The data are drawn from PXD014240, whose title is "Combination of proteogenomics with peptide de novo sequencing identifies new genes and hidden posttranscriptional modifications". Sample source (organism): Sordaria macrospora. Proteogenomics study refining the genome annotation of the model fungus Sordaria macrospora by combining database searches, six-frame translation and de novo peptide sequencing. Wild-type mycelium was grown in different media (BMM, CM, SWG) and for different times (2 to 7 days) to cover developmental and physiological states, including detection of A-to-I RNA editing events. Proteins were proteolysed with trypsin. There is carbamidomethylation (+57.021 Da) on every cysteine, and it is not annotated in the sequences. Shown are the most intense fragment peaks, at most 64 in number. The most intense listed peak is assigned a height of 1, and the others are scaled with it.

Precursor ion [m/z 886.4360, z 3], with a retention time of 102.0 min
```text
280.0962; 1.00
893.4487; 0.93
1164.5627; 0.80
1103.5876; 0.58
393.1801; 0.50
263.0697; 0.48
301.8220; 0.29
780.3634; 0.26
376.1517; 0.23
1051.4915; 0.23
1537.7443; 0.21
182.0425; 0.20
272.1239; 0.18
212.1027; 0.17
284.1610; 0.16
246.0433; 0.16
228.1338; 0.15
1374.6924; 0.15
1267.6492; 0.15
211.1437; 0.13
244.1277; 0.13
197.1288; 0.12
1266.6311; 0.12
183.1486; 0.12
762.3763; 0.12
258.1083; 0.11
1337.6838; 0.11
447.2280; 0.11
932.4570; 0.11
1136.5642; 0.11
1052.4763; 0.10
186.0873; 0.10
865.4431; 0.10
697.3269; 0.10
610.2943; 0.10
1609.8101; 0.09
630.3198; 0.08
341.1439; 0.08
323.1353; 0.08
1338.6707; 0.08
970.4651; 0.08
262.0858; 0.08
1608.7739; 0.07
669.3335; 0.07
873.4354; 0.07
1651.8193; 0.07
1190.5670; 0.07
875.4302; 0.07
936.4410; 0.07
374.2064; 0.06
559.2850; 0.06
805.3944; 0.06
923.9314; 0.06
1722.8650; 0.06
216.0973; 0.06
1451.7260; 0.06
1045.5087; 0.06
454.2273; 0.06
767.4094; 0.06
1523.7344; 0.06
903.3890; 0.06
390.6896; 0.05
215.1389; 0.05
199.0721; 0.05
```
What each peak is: 216.0973 is y2-CH4SO | 244.1277 is a3 | 262.0858 is y2-H2O | 263.0697 is y2-NH3 | 272.1239 is b3 | 280.0962 is y2 | 284.1610 is internal PVS | 374.2064 is internal PLY | 376.1517 is y3-NH3 | 393.1801 is y3 | 559.2850 is internal PLYAN | 610.2943 is internal PFHDI | 630.3198 is internal PLYANA | 936.4410 is b9 | 1051.4915 is b10 | 1136.5642 is y20-NH3++ | 1164.5627 is b11 | 1374.6924 is b13 | 1537.7443 is b14 | 1608.7739 is b15 | 1722.8650 is b16
Top hit: DGVPVSPFHDIPLYANAEQTILNM[Oxidation] (high)
PTMs: oxidation on M24
Theoretical neutral mass: 2656.2843 Da
Intensity explained: 46%
Cleavages seen: 10 of 23
Protein match: Inorganic pyrophosphatase (SMACR_00229, A0A8S9A903)
Residues: 114-137
Organism: Sordaria macrospora
Observed mass: 2656.286 Da
Termini: one end was not made by the enzyme